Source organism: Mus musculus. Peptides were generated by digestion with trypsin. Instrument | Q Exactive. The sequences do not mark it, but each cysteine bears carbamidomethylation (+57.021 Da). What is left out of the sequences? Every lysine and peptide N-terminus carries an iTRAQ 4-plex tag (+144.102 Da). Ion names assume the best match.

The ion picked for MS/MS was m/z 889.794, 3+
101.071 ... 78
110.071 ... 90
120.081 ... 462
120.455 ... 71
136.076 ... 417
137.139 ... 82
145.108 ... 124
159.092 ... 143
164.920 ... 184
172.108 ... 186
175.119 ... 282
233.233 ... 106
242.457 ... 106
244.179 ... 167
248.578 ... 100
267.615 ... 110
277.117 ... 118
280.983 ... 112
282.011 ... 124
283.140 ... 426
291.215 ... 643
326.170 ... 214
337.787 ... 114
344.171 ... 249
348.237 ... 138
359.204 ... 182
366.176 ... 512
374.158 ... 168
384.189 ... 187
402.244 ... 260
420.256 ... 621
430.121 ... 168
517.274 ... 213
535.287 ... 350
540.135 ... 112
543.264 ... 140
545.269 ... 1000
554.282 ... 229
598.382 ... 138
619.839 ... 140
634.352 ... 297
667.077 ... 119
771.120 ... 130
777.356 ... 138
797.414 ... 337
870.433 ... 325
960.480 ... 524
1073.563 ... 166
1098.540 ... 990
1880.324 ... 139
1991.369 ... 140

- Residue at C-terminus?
  It is lysine (K).

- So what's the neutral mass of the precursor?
  2666.360 Da, obtained as 3 × (m/z − 1.00728).

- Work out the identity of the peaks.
  291.215,y1 +K
420.256,y2 +E
535.287,y3 +D
634.352,y4 +V
797.414,y5 +Y
960.480,y6 +Y
1073.563,y7 +I
244.179,b1 +V
359.204,b2 +N(+0.98)
545.269,b4 +GE
870.433,b7 +PLD
1098.540,b9 +LD
402.244,y2-H2O
517.274,y3-H2O
283.140,internal-PGQ
326.170,internal-PLD
384.189,internal-PGQT
554.282,internal-PLDLD
101.071,immonium Q
136.076,immonium Y
145.108,intact tag

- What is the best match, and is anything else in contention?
  * VN(+0.98)GEPLDLDPGQTLIYYVDEK	confident

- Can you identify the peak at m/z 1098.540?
  For m/z 1098.540, the assignment is b9: the first 9 residues (VNGEPLDLD), charge 1+.

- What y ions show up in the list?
  y1, y2, y3, y4, y5, y6 and y7.

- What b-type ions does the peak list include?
  b1, b2, b4, b7 and b9.